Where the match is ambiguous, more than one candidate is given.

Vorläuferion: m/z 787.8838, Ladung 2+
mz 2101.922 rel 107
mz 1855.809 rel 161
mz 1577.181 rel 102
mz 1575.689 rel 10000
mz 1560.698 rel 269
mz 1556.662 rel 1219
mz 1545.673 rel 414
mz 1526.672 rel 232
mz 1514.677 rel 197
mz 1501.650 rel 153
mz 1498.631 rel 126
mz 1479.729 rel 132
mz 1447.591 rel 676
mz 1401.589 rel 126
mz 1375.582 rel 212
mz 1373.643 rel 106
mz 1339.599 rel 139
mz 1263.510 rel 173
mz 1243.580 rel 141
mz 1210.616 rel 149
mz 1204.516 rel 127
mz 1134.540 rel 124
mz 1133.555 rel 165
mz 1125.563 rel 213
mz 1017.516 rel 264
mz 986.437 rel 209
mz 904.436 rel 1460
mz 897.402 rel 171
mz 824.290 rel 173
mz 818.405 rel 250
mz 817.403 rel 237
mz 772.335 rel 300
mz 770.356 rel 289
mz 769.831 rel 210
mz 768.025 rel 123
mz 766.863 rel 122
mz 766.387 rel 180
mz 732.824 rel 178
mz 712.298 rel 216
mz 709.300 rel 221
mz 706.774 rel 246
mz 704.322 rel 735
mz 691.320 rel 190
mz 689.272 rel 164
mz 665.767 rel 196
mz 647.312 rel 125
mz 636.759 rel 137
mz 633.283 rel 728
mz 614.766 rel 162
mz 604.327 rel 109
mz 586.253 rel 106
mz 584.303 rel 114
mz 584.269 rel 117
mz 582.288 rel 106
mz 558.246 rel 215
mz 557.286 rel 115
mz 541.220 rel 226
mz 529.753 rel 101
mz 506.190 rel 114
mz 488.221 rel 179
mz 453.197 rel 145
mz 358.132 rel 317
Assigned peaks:
- b5-NH3, 541.22
- b5, 558.25
- y5, 633.28
- y6, 704.32
- y7, 817.40
- y7 M+1, 818.41
- y8, 904.44
- y9, 1017.52
- y11-NH3, 1243.58
Suggested sequence: SLNQDISLAEDNQK
Est. probability: 90%
Competing matches: none close
Modifications: none
Molecular formula: C64H107N19O27
Theoretical neutral mass: 1573.7584 Da
Intensity explained: 17%
Bond coverage: 5 of 13
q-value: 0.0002
Taxon: Mus musculus

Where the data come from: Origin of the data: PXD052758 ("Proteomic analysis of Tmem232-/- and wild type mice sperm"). Species: Mus musculus. Protease: trypsin. The mass spectrometer used for acquisition was timsTOF Pro. Fragment m/z values are singly charged equivalents where a charge could be assigned, and as recorded otherwise.